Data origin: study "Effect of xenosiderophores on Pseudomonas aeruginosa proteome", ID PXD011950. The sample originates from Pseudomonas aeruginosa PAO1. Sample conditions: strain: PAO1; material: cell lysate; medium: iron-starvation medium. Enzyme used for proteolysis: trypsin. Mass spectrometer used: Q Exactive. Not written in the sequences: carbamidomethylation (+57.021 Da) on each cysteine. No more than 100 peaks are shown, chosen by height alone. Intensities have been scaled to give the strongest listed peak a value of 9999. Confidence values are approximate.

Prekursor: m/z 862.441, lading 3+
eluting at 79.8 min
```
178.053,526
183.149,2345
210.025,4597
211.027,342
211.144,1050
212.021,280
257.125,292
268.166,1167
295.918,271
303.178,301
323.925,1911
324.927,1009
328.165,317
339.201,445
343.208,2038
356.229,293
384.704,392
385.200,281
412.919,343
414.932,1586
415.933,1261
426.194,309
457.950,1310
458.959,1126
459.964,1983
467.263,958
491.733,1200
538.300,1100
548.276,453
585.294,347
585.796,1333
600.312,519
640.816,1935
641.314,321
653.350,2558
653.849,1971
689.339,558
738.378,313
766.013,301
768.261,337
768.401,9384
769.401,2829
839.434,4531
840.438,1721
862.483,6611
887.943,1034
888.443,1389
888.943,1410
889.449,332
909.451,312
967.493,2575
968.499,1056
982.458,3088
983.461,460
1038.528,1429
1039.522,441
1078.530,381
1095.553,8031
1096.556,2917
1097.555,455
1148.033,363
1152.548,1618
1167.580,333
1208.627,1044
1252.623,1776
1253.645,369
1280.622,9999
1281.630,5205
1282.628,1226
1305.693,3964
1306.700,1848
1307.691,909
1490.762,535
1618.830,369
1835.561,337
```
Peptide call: LGGGRPAEEDLGQPIGAQAPAAADAPR (confidence 99%)
Formula: C109H177N35O38
Monoisotopic mass: 2584.2994 Da
Matched intensity: 72%
Bonds covered: 14 of 26
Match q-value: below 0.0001
Protein match: DUF2138 domain-containing protein (PA4491, Q9HVT0)
Residues: 51-77
Neutral mass: 2584.301 Da
Residues the ladder does not order: L1-P6, A7-E8, E9-D10, P20-A21, A22-D24, A25-R27
Ion assignments: 343.208 y3, 600.312 y6, 768.401 y8, 384.704 y8^2, 839.434 y9, 967.493 y10, 1038.528 y11, 1208.627 y13, 1305.693 y14, 653.350 y14^2, 538.300 b6, 738.378 b8, 982.458 b10, 491.733 b10^2, 1095.553 b11, 548.276 b11^2, 1152.548 b12, 1280.622 b13, 640.816 b13^2, 689.339 b14^2, 1490.762 b15, 1618.830 b17, 909.451 b19^2, 1078.530 b11-NH3, 1252.623 a13, 183.149 int PI-CO, 211.144 int PI, 257.125 int GAQ, 268.166 int PIG, 339.201 int QPI, 467.263 int PIGAQ, 641.314 b13^2 isotope, 653.849 y14^2 isotope, 769.401 y8 isotope, 840.438 y9 isotope, 968.499 y10 isotope, 983.461 b10 isotope, 1096.556 b11 isotope, 1097.555 b11 2nd isotope, 1281.630 b13 isotope, 1282.628 b13 2nd isotope, 1306.700 y14 isotope